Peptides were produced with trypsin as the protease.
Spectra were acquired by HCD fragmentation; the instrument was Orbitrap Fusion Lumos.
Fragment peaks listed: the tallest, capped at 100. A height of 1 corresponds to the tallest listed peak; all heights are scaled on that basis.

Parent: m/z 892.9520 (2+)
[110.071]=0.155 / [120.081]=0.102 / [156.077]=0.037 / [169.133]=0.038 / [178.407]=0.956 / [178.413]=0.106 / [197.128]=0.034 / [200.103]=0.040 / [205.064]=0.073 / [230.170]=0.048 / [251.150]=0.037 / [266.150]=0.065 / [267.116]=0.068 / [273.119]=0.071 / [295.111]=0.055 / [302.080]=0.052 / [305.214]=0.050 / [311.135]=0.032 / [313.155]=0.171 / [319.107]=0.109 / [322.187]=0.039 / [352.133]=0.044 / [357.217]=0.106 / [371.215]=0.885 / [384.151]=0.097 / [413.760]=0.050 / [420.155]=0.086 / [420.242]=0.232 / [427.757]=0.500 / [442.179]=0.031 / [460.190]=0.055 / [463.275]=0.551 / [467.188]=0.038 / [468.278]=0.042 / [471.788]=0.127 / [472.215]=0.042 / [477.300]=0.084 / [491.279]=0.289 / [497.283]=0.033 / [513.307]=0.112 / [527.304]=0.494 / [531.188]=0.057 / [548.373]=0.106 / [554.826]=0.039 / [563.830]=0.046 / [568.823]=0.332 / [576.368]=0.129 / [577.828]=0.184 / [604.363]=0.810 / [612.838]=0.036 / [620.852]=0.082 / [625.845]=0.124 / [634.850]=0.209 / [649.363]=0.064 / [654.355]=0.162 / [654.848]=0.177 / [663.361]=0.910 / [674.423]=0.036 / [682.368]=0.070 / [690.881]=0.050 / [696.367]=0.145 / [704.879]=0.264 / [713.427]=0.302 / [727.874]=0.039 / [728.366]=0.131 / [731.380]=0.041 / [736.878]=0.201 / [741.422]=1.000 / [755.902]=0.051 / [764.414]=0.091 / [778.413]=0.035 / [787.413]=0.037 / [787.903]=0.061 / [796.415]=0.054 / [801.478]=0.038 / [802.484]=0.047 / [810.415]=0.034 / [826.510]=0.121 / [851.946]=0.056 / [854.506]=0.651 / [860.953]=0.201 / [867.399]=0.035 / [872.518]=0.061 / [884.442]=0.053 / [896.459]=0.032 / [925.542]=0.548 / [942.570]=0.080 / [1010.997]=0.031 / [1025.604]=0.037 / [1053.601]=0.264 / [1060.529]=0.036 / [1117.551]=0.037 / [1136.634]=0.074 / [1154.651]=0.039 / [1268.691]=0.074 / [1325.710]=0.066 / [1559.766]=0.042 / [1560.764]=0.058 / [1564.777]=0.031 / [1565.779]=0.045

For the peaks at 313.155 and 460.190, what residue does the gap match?
Here the gap is 147.035, a match for methionine (M) with oxidation with its residue mass of 147.035.

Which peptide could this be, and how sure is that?
[+304.2071]-DALHLAQTNGM[+15.9949]FF
Match probability: 0.99

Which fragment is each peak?
- 313.155: y2+
- 460.190: y3+
- 420.242: b1+
- 491.279: b2+
- 604.363: b3+
- 741.422: b4+
- 854.506: b5+
- 925.542: b6+
- 463.275: b6++
- 1053.601: b7+
- 527.304: b7++
- 1154.651: b8+
- 577.828: b8++
- 1268.691: b9+
- 634.850: b9++
- 1325.710: b10+
- 663.361: b10++
- 736.878: b11++
- 810.415: b12++
- 442.179: y3-H2O+
- 867.399: y8-CH4SO+
- 1136.634: b8-H2O+
- 568.823: b8-H2O++
- 625.845: b9-H2O++
- 654.355: b10-H2O++
- 654.848: b10-NH3++
- 727.874: b11-H2O++
- 728.366: b11-NH3++
- 576.368: a3+
- 713.427: a4+
- 826.510: a5+
- 1025.604: a7+
- 860.953: parent-CH4SO++
- 884.442: parent-NH3++
- 200.103: int. AQ
- 205.064: int. GM[+15.9949]
- 251.150: int. LH
- 267.116: int. M[+15.9949]F-CO
- 273.119: int. TNG
- 295.111: int. M[+15.9949]F
- 319.107: int. NGM[+15.9949]
- 322.187: int. ALH
- 352.133: int. GM[+15.9949]F
- 420.155: int. TNGM[+15.9949]
- 110.071: Imm-H
- 120.081: Imm-F
- 305.214: tag ion